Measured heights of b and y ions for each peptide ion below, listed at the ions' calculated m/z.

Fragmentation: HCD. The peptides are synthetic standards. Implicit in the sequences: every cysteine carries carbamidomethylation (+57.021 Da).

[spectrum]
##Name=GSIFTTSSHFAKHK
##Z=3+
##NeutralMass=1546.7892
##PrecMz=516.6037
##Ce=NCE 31
145.061  7 (b2)
147.113  14 (y1)
258.145  8 (b3)
284.172  13 (y2)
405.213  2 (b4)
412.267  3 (y3)
427.735  2 (y7++)
471.251  10 (y8++)
483.304  4 (y4)
521.775  24 (y9++)
572.299  67 (y10++)
630.372  5 (y5)
645.833  100 (y11++)
702.375  14 (y12++)
767.431  4 (y6)
854.463  2 (y7)
941.495  5 (y8)
1042.543  4 (y9)

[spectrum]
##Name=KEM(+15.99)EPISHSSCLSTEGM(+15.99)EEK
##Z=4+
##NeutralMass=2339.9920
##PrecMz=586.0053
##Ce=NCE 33
147.113  13 (y1)
203.103  4 (y3++)
258.145  11 (b2)
276.155  10 (y2)
405.198  3 (y3)
416.199  2 (b7++)
420.176  4 (y7++)
484.729  9 (b8++)
501.559  10 (b13+++)
520.234  3 (y9++)
528.245  15 (b9++)
534.223  21 (b4)
552.233  7 (y4)
571.761  30 (b10++)
597.263  26 (b16+++)
609.255  61 (y5)
631.276  7 (b5)
643.766  14 (y11++)
651.776  100 (b11++)
708.318  36 (b12++)
738.297  37 (y6)
738.306  37 (y19+++)
744.360  9 (b6)
751.834  9 (b13++)
831.392  9 (b7)
839.345  39 (y7)
926.377  19 (y8)
968.451  4 (b8)

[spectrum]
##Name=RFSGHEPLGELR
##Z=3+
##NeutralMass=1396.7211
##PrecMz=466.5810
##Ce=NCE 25
175.119  3 (y1)
288.203  18 (y2)
293.148  55 (b5++)
294.179  3 (y5++)
304.177  1 (b2)
342.706  79 (y6++)
357.670  100 (b6++)
391.209  1 (b3)
406.196  17 (b7++)
407.227  1 (y7++)
417.246  2 (y3)
448.230  11 (b4)
462.738  8 (b8++)
474.267  30 (y4)
475.756  1 (y8++)
491.249  3 (b9++)
504.267  1 (y9++)
547.783  1 (y10++)
555.770  10 (b10++)
585.289  32 (b5)
587.351  15 (y5)
612.312  1 (b11++)
621.317  1 (y11++)
684.404  87 (y6)
714.332  36 (b6)
813.446  5 (y7)

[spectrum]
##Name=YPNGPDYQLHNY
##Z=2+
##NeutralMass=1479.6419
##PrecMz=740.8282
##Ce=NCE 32
182.081  14 (y1)
261.123  43 (b2)
296.124  27 (y2)
375.166  16 (b3)
432.188  17 (b4)
433.183  100 (y3)
525.238  14 (y8++)
546.267  30 (y4)
593.270  9 (b10++)
644.267  18 (b6)
650.291  9 (b11++)
659.297  42 (y11++)
674.326  29 (y5)
807.331  10 (b7)
837.389  30 (y6)
935.389  17 (b8)
952.416  15 (y7)
1048.473  27 (b9)
1049.469  45 (y8)
1106.490  58 (y9)
1220.533  44 (y10)

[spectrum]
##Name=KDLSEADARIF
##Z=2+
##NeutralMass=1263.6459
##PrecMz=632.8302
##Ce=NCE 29
166.086  5 (y1)
244.129  29 (b2)
279.170  3 (y2)
357.213  30 (b3)
435.271  5 (y3)
444.245  8 (b4)
493.749  27 (b9++)
506.309  100 (y4)
511.269  1 (y9++)
550.291  22 (b10++)
573.288  11 (b5)
621.336  21 (y5)
644.325  6 (b6)
692.373  36 (y6)
759.352  39 (b7)
821.415  28 (y7)
830.389  1 (b8)
908.447  59 (y8)
986.490  2 (b9)
1021.531  45 (y9)
1136.558  61 (y10)

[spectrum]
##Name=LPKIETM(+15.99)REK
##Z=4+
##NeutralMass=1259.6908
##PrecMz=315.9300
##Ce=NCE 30
147.113  46 (y1)
339.239  35 (b3)
340.673  36 (y5++)
383.210  59 (y9+++)
405.195  29 (y6++)
415.228  14 (b7++)
432.257  27 (y3)
461.737  100 (y7++)
525.784  99 (y8++)
579.292  18 (y4)
680.340  68 (y5)
809.382  90 (y6)
922.466  37 (y7)

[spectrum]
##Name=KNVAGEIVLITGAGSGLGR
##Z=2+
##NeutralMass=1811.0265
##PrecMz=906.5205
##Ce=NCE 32
175.119  10 (y1)
243.145  14 (b2)
342.214  25 (b3)
402.246  3 (y4)
413.251  28 (b4)
470.272  11 (b5)
546.299  10 (y6)
599.315  33 (b6)
617.337  6 (y7)
674.358  44 (y8)
712.399  34 (b7)
775.406  78 (y9)
811.467  25 (b8)
888.490  69 (y10)
924.551  23 (b9)
1001.574  99 (y11)
1037.635  21 (b10)
1100.642  100 (y12)
1138.683  5 (b11)
1213.726  55 (y13)
1342.769  19 (y14)
1399.790  73 (y15)
1470.828  59 (y16)
1569.896  26 (y17)
1683.939  12 (y18)

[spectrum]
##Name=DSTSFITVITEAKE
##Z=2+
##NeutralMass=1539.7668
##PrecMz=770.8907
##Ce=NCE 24
148.060  9 (y1)
203.066  9 (b2)
276.155  30 (y2)
304.114  7 (b3)
347.193  24 (y3)
391.146  12 (b4)
476.235  20 (y4)
538.214  24 (b5)
575.821  2 (y10++)
577.283  62 (y5)
651.298  27 (b6)
669.861  9 (y12++)
690.367  61 (y6)
697.364  3 (b13++)
713.377  1 (y13++)
752.346  10 (b7)
789.435  33 (y7)
851.415  10 (b8)
890.483  100 (y8)
964.499  9 (b9)
1003.567  70 (y9)
1065.546  3 (b10)
1150.635  33 (y10)
1194.589  1 (b11)
1237.667  21 (y11)
1265.626  3 (b12)
1338.715  3 (y12)

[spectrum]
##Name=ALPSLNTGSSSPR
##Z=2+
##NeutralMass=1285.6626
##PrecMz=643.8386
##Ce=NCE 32
175.119  1 (y1)
185.128  6 (b2)
272.172  4 (y2)
282.181  1 (b3)
359.204  3 (y3)
369.213  2 (b4)
403.194  1 (y8++)
446.236  4 (y4)
459.736  1 (y9++)
482.297  1 (b5)
503.252  1 (y10++)
533.268  5 (y5)
551.778  100 (y11++)
590.289  21 (y6)
608.320  2 (y12++)
691.337  19 (y7)
805.380  34 (y8)
918.464  19 (y9)
928.473  1 (b10)
1005.496  22 (y10)
1102.549  27 (y11)

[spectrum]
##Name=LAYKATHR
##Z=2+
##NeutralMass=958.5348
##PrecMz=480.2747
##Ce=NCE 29
175.119  27 (y1)
185.128  28 (b2)
306.682  20 (y5++)
312.178  3 (y2)
348.192  3 (b3)
388.214  77 (y6++)
413.226  25 (y3)
423.733  58 (y7++)
484.263  100 (y4)
547.324  6 (b5)
612.358  59 (y5)
775.421  61 (y6)
785.430  7 (b7)
846.458  14 (y7)

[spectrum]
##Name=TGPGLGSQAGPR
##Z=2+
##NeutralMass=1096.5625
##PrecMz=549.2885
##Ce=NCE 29
159.076  3 (b2)
175.119  2 (y1)
256.129  1 (b3)
272.172  2 (y2)
313.151  5 (b4)
329.193  4 (y3)
393.217  1 (y8++)
400.230  3 (y4)
426.235  9 (b5)
470.254  100 (y10++)
483.256  1 (b6)
498.765  14 (y11++)
528.289  2 (y5)
615.321  6 (y6)
672.342  39 (y7)
698.347  1 (b8)
769.384  1 (b9)
785.426  6 (y8)
842.448  8 (y9)
939.501  2 (y10)

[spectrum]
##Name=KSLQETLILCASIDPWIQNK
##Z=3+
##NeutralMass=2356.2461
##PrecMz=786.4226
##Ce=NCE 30
147.113  9 (y1)
261.156  15 (y2)
389.214  18 (y3)
393.219  18 (y6++)
457.271  13 (b8++)
457.277  13 (b4)
502.298  23 (y4)
513.813  5 (b9++)
586.320  4 (b5)
666.324  5 (y11++)
687.367  9 (b6)
688.378  13 (y5)
785.430  100 (y6)
786.919  25 (b14++)
800.451  40 (b7)
900.457  47 (y7)
913.535  79 (b8)
1013.541  20 (y8)
1026.619  45 (b9)
1100.573  24 (y9)
1171.611  18 (y10)
1186.650  8 (b10)
1331.641  13 (y11)
1444.725  4 (y12)

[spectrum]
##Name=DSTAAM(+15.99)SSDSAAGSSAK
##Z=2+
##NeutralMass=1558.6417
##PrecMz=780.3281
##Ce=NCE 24
147.113  6 (y1)
304.114  10 (b3)
305.182  13 (y3)
375.151  17 (b4)
392.214  8 (y4)
446.188  28 (b5)
449.235  29 (y5)
520.273  24 (y6)
557.738  10 (y12++)
591.310  8 (y7)
628.775  14 (y14++)
678.342  14 (y8)
679.299  31 (y15++)
680.256  11 (b7)
793.369  24 (y9)
880.401  42 (y10)
967.433  100 (y11)
1111.421  7 (b12)
1114.468  67 (y12)
1185.505  49 (y13)
1256.542  16 (y14)

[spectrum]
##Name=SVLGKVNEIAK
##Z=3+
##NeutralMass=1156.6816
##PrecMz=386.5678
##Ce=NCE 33
147.113  67 (y1)
187.108  59 (b2)
218.150  53 (y2)
331.234  27 (y3)
401.245  25 (y7++)
429.756  63 (y8++)
460.277  11 (y4)
485.308  16 (b5)
486.298  22 (y9++)
574.320  51 (y5)
673.388  100 (y6)
801.483  11 (y7)
858.504  53 (y8)